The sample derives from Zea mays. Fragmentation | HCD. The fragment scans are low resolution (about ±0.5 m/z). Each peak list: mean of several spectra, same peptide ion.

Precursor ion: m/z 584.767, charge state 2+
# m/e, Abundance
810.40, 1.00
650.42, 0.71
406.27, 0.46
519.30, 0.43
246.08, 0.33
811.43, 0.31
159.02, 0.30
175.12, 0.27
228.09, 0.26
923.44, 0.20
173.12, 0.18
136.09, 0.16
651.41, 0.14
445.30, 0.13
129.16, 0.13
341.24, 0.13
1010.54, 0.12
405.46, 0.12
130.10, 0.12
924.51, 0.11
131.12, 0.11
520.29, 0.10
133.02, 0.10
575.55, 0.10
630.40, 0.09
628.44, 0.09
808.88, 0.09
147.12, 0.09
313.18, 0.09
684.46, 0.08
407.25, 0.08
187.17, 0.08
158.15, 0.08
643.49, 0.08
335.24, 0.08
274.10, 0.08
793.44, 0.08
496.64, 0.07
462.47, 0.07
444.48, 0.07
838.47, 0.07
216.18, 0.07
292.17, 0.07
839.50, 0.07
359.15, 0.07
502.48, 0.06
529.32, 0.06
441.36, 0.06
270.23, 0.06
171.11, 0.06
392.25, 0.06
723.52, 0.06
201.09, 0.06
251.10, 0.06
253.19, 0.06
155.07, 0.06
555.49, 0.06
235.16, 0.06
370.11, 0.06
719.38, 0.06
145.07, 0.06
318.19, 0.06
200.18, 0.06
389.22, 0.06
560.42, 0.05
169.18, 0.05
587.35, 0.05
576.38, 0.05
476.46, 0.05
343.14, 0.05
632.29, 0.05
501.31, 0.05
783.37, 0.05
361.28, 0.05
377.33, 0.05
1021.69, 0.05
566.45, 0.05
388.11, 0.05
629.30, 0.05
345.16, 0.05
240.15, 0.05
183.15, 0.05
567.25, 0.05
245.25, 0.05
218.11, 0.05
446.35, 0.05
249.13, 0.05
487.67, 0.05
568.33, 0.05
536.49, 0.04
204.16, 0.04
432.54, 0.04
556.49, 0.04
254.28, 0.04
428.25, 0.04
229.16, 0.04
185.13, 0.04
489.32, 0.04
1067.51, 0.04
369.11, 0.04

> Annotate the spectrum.
- y(1)-NH3, 158.15
- b(2), 159.02
- y(1), 175.12
- a(3), 218.11
- b(3)-H2O, 228.09
- b(3), 246.08
- y(2)-NH3, 318.19
- y(2), 335.24
- b(4)-H2O, 341.24
- b(4), 359.15
- y(3)-NH3, 389.22
- y(3), 406.27
- y(3) 13C, 407.25
- y(4) or b(5), 519.30
- b(6)-H2O, 632.29
- y(5), 650.42
- y(5) 13C, 651.41
- y(6), 810.40
- y(6) 13C, 811.43
- y(7), 923.44
- y(7) 13C, 924.51
- y(8), 1010.54
- y(9), 1067.51

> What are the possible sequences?
TGSLC[+57.0215]MIAC[+57.0215]R
Certainty: confident

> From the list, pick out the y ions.
y1, y2, y3, y5, y6, y7, y8 and y9.

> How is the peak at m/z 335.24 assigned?
m/z 335.24: y(2), the last 2 residues (CR), charge 1+.